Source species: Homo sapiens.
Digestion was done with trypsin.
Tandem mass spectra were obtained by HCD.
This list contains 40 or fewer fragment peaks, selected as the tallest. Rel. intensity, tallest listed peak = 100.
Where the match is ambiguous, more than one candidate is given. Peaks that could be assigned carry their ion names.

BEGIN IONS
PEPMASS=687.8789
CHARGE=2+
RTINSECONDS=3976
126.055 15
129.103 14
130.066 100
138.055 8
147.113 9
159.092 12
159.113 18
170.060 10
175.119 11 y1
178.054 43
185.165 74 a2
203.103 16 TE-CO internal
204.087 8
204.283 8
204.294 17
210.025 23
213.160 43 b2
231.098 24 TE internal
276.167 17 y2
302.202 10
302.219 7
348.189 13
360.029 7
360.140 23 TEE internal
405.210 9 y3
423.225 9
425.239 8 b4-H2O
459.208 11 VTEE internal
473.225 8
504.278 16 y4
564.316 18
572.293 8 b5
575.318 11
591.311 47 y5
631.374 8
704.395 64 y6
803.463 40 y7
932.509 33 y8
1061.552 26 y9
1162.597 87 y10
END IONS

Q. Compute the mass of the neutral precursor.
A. The m/z less the proton mass (1.00728), all multiplied by 2, is 1373.743 Da.

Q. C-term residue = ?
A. R, arginine.

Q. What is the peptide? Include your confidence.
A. LVTEEVLSVETR, confident, 99%

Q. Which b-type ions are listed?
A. b2 and b5.